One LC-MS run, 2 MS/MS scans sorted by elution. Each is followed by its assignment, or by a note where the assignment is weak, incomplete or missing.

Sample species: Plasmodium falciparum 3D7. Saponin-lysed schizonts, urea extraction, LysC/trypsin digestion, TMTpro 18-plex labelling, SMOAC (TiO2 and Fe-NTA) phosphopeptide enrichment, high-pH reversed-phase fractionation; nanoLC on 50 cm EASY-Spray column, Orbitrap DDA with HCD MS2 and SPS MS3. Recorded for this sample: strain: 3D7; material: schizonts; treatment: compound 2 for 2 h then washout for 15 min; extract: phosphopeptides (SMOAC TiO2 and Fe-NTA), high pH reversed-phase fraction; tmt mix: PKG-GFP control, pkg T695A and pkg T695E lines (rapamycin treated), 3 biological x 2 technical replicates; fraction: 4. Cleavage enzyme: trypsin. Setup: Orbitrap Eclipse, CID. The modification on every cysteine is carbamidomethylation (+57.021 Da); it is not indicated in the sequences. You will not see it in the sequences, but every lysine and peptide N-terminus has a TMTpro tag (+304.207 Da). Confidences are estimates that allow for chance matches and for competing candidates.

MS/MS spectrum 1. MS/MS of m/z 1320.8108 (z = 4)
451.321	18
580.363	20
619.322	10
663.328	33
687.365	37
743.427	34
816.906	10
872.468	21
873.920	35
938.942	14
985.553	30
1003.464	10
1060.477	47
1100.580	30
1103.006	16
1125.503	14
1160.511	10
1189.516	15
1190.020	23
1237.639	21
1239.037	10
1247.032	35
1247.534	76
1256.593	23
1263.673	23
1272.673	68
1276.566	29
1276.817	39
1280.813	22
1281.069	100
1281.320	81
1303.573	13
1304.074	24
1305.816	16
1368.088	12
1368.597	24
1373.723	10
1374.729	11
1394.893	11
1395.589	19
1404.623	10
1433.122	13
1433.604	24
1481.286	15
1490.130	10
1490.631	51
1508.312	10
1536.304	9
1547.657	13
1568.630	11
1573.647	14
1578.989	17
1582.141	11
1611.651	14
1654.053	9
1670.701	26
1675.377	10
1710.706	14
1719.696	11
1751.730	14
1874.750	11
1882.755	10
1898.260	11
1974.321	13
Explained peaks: y1+ at 451.32, y2+ at 580.36, y3+ at 743.43, y4+ at 872.47, y5+ at 985.55, y6+ at 1100.58, y7+ at 1237.64, y7++ at 619.32, b3+ at 663.33, b6+ at 1373.72, b6++ at 687.37, b9++ at 873.92, b12++ at 1060.48, b14++ at 1189.52, b15++ at 1247.03, b16++ at 1303.57, b17++ at 1368.09, b19++ at 1490.13, b14++ isotope at 1190.02, b15++ isotope at 1247.53, b16++ isotope at 1304.07, b17++ isotope at 1368.60, b6+ isotope at 1374.73
Likeliest peptide: ENDKYDEEDEEDEEDIEEDNMNY[Phospho]M[Oxidation]DSIHDLEYEK - tentative or ENDKYDEEDEEDEEDIEEDNMNYM[Oxidation]DS[Phospho]IHDLEYEK - speculative or ENDKYDEEDEEDEEDIEEDNM[Oxidation]NYMDS[Phospho]IHDLEYEK - speculative
The site of the modification is ambiguous.
Protein's organism: Plasmodium falciparum

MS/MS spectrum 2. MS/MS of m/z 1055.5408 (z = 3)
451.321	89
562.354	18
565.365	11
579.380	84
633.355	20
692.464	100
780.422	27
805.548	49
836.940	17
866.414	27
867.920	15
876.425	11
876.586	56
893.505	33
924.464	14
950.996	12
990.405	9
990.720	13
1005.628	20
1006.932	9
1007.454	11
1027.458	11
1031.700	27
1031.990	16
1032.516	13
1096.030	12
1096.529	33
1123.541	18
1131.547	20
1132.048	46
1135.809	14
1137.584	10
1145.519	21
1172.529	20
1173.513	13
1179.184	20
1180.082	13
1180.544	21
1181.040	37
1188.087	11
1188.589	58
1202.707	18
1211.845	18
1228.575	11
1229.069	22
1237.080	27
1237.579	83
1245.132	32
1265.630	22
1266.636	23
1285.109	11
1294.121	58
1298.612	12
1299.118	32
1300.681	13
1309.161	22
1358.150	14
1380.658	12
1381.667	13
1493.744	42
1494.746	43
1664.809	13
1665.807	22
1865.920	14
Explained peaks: y1+ at 451.32, y4+ at 692.46, y5+ at 805.55, y6+ at 876.59, b17++ at 1180.54, b18++ at 1237.08, b16-H3PO4++ at 1096.03, b17-H3PO4++ at 1131.55, b18-H3PO4++ at 1188.09, b18-NH3++ at 1228.58, b17-H3PO4++ isotope at 1132.05, b17++ isotope at 1181.04, b18-NH3++ isotope at 1229.07
Likeliest peptide: GVNT[Phospho]FS[Phospho]PEGRLFQVEYALGAIK - tentative or GVNTFS[Phospho]PEGRLFQVEY[Phospho]ALGAIK - speculative
The site of the modification is ambiguous.